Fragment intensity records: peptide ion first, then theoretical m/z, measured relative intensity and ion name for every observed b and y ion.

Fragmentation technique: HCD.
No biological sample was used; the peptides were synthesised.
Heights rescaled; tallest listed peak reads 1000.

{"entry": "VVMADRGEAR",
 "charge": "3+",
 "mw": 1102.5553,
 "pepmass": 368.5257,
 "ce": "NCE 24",
 "mz": [175.119,199.144,246.156,294.664,352.178,387.696,432.220,453.217,502.751],
 "I": [20,70,80,50,20,90,10,1000,330],
 "annotation": ["y1","b2","y2","y5²⁺","y6²⁺","y7²⁺","y4","y8²⁺","y9²⁺"]}

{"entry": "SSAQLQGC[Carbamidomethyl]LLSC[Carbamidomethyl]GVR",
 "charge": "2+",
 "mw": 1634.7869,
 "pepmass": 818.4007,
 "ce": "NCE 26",
 "mz": [175.071,175.119,246.108,331.209,374.167,487.251,491.239,575.279,578.271,615.310,631.821,672.331,691.356,695.850,731.369,804.440,832.362,945.446,964.470,1021.492,1058.530,1149.550,1262.634,1390.693],
 "I": [50,70,50,90,290,220,120,30,410,110,70,30,220,90,70,150,30,40,170,1000,60,700,320,20],
 "annotation": ["b2","y1","b3","y3","b4","b5","y4","y10²⁺","y5","b6","y11²⁺","b7","y6","y12²⁺","y13²⁺","y7","b8","b9","y8","y9","b10","y10","y11","y12"]}

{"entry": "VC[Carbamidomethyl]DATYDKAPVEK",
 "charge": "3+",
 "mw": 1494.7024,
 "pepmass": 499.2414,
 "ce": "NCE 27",
 "mz": [147.113,260.106,276.155,336.208,375.133,393.721,472.277,475.253,525.777,543.314,561.295,618.809,671.409,698.824,786.436,949.499,1050.547],
 "I": [70,130,50,20,20,10,100,40,70,70,130,690,40,1000,50,40,20],
 "annotation": ["y1","b2","y2","y6²⁺","b3","y7²⁺","y4","y8²⁺","y9²⁺","y5","y10²⁺","y11²⁺","y6","y12²⁺","y7","y8","y9"]}

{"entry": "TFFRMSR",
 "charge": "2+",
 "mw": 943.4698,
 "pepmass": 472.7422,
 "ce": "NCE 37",
 "mz": [175.119,249.123,262.151,275.150,348.684,393.191,396.192,422.218,552.293,696.361,770.365],
 "I": [1000,457,304,65,152,565,22,196,174,43,109],
 "annotation": ["y1","b2","y2","y4²⁺","y5²⁺","y3","b3","y6²⁺","b4","y5","b6"]}

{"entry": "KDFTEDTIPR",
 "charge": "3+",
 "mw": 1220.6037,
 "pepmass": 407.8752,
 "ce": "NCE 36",
 "mz": [136.589,175.119,244.129,272.172,385.256,391.198,486.303,492.245,547.262,601.330,621.288,736.315],
 "I": [60,690,140,1000,160,80,260,50,20,140,50,80],
 "annotation": ["y2²⁺","y1","b2","y2","y3","b3","y4","b4","y9²⁺","y5","b5","b6"]}

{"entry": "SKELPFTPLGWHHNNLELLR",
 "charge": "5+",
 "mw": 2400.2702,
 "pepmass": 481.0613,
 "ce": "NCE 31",
 "mz": [173.092,175.119,201.147,216.134,278.160,288.203,345.177,401.287,402.219,458.261,501.272,504.783,530.330,533.623,555.314,567.306,573.312,643.414,666.352,694.863,702.382,751.405,757.457,799.931,871.500,1008.559,1145.617],
 "I": [40,620,30,280,130,430,250,1000,40,690,50,270,910,590,260,40,400,60,70,780,380,640,150,320,270,350,60],
 "annotation": ["b3²⁺","y1","y3²⁺","b2","b5²⁺","y2","b3","y3","b7²⁺","b4","y12³⁺","y8²⁺","y4","y13³⁺","b5","y14³⁺","y9²⁺","y5","y10²⁺","y11²⁺","b6","y12²⁺","y6","y13²⁺","y7","y8","y9"]}

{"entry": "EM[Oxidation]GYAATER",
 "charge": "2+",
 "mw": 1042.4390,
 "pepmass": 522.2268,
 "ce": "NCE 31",
 "mz": [175.119,277.085,304.162,334.107,405.209,457.705,476.246,547.283,710.347,767.368],
 "I": [150,70,60,30,260,20,520,1000,150,930],
 "annotation": ["y1","b2","y2","b3","y3","y8²⁺","y4","y5","y6","y7"]}

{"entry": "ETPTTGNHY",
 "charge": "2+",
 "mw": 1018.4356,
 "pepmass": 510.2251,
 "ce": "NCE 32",
 "mz": [182.081,231.098,319.140,395.180,433.183,445.704,490.204,591.252,692.300,789.353],
 "I": [60,150,290,1000,60,30,260,730,700,620],
 "annotation": ["y1","b2","y2","y7²⁺","y3","y8²⁺","y4","y5","y6","y7"]}